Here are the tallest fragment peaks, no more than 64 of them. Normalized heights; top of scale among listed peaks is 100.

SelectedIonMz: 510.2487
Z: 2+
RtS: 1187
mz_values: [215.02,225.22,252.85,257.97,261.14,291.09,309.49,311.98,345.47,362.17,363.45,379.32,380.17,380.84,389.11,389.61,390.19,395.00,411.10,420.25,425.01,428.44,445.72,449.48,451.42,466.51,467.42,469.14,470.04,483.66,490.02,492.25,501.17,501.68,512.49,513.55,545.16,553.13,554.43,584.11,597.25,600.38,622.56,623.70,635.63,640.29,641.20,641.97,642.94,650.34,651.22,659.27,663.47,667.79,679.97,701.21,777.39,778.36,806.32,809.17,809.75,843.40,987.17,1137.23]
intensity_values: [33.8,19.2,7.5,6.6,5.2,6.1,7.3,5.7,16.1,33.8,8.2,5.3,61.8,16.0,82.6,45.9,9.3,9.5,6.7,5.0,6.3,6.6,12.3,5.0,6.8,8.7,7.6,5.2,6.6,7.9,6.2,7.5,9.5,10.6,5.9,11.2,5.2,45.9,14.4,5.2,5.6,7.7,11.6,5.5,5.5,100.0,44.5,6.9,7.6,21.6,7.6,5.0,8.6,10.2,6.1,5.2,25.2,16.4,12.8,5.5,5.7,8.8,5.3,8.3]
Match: EIHSSYAGR
Match confidence: almost certain, 99%
Modifications: none | Precursor error: -0.4 ppm | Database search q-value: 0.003 | Peptide ends: one end was not made by the enzyme | Residues whose order the peaks leave open: S5-R9
Fragment matches: [(215.02, "a2"), (362.17, "b3-H2O"), (380.17, "b3"), (389.11, "y7^2"), (445.72, "y8^2"), (501.17, "prec-H2O^2"), (553.13, "y5"), (640.29, "y6"), (641.20, "y6 13C"), (777.39, "y7"), (778.36, "y7 13C")]

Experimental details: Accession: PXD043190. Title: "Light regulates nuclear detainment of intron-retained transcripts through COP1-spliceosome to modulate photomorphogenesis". In terms of species, the sample is from Arabidopsis thaliana. Recorded for this sample: genotype: DCS5 overexpression (YFP tag); treatment: immunoprecipitation bait DCS5 (YFP tag). The peptides come from proteins digested with trypsin. Instrument: Orbitrap Fusion; fragmentation: HCD. Fragments were measured at unit resolution, so match them within 0.5 m/z.